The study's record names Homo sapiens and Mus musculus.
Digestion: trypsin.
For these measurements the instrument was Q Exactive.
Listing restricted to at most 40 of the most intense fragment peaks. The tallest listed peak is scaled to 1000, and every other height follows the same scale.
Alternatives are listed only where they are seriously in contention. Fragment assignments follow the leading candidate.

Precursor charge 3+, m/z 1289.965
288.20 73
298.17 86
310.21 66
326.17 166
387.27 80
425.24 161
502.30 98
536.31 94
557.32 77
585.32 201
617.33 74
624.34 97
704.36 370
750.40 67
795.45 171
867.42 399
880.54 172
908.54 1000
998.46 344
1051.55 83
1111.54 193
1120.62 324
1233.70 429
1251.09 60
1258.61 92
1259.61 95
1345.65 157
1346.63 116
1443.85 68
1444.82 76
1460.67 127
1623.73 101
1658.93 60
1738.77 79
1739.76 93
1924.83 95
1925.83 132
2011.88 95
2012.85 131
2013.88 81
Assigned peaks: 288.20: y2, 298.17: int SIP, 310.21: int PIV, 326.17: int IPD, 387.27: y3, 425.24: int PIVD, 502.30: y4, 536.31: int PIIPD, 557.32: a5, 585.32: b5, 617.33: y5, 624.34: int PIVDAQ, 704.36: y6, 795.45: b7, 867.42: y7, 880.54: a8, 908.54: b8, 998.46: y8, 1111.54: y9, 1120.62: b10, 1233.70: b11, 1258.61: y10, 1259.61: y10 13C, 1345.65: y11, 1443.85: b13, 1460.67: y12, 1623.73: y13, 1738.77: y14, 1739.76: y14 13C, 1924.83: y16, 1925.83: y16 13C, 2011.88: y17
Shortlist:
1. RPMSIPIIPDIPIVDAQSGEDYDSFLMYSDDVLR (prob. 0.99)
Calculated monoisotopic mass: 3866.8747 Da; Explained intensity: 90%; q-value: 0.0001; Protein: Integrin beta-4 (ITGB4, P16144); Residues: 1322-1355; Protein's organism: Homo sapiens; Observed mass: 3866.873 Da; Residues whose order the peaks leave open: R1-I5, P6-I7, P9-D10, P12-I13, V14-Q17, G19-E20, L33-R34